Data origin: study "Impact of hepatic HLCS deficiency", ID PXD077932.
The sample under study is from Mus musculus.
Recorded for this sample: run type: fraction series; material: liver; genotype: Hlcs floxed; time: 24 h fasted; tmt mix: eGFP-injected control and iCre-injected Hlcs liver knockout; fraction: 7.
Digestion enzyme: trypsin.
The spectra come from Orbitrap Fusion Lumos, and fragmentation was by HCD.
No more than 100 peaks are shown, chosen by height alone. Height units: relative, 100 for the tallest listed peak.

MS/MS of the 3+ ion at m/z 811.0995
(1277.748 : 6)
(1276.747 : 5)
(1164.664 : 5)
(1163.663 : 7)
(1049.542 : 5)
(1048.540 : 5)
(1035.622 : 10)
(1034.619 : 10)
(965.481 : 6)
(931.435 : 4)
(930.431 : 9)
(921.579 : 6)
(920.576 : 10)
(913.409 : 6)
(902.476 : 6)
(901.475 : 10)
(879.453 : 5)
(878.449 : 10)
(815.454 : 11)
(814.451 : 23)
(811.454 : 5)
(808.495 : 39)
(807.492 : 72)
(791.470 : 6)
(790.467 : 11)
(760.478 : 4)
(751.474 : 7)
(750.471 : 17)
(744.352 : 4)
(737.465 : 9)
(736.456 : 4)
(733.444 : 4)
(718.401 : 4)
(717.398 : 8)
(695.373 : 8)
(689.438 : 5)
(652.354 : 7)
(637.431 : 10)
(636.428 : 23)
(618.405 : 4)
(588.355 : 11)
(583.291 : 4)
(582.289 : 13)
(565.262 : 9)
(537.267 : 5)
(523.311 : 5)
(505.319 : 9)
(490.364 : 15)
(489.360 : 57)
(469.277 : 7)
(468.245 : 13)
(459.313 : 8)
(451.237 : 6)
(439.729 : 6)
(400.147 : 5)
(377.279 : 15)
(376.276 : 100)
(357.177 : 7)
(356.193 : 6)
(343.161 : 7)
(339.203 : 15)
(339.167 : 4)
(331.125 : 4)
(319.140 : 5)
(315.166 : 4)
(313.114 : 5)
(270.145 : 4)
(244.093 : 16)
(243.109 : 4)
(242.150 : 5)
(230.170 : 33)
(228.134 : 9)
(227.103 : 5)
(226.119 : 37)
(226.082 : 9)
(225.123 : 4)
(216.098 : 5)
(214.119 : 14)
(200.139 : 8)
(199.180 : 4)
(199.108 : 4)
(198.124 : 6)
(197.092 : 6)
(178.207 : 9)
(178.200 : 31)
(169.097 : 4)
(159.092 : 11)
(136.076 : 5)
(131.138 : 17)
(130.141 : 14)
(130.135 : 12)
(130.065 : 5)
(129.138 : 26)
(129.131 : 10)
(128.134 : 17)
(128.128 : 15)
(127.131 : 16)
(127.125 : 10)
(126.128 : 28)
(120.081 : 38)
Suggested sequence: VNESSLNWPQLENIGNFIK[+229.1629]
Match probability: 99%
Modified residues: a TMT 6/10/11-plex tag on K19
Molecular formula: C107[13C]4H172N27[15N]O33
Monoisotopic mass: 2430.2746 Da
Intensity explained: 76%
Backbone bonds with an ion: 13 of 18
Source protein: Calponin-3 (Cnn3, Q9DAW9)
Precursor neutral mass: 2430.277 Da
Order not fixed by the main ion series: V1-N2, S4-N7, P9-Q10
Fragment assignments: 120.081 imm F | 126.128 reporter ion | 127.125 reporter ion | 127.131 reporter ion | 128.128 reporter ion | 128.134 reporter ion | 129.131 reporter ion | 129.138 reporter ion | 130.135 reporter ion | 130.141 reporter ion | 131.138 reporter ion | 159.092 imm W | 197.092 b2-NH3 | 198.124 internal PQ-CO | 200.139 internal LN-CO | 214.119 b2 | 216.098 internal NE-CO | 226.082 internal NE-H2O | 226.119 internal PQ | 228.134 internal LN | 230.170 whole tag | 242.150 internal QL | 244.093 internal NE | 313.114 internal NES-H2O | 315.166 a3 | 319.140 internal GNF | 331.125 internal NES | 339.167 internal LEN-H2O | 339.203 internal PQL | 343.161 b3 | 357.177 internal LEN | 376.276 y1 | 377.279 y1+i | 468.245 internal PQLE | 489.360 y2 | 490.364 y2+i | 582.289 internal PQLEN | 583.291 internal PQLEN+i | 636.428 y3 | 637.431 y3+i | 695.373 internal PQLENI | 733.444 y4-NH3 | 744.352 b7 | 750.471 y4 | 751.474 y4+i | 790.467 y5-NH3 | 791.470 y5-NH3+i | 807.492 y5 | 808.495 y5+i | 913.409 b8-NH3 | 920.576 y6 | 921.579 y6+i | 930.431 b8 | 931.435 b8+i | 1034.619 y7 | 1035.622 y7+i | 1163.663 y8 | 1164.664 y8+i | 1276.747 y9 | 1277.748 y9+i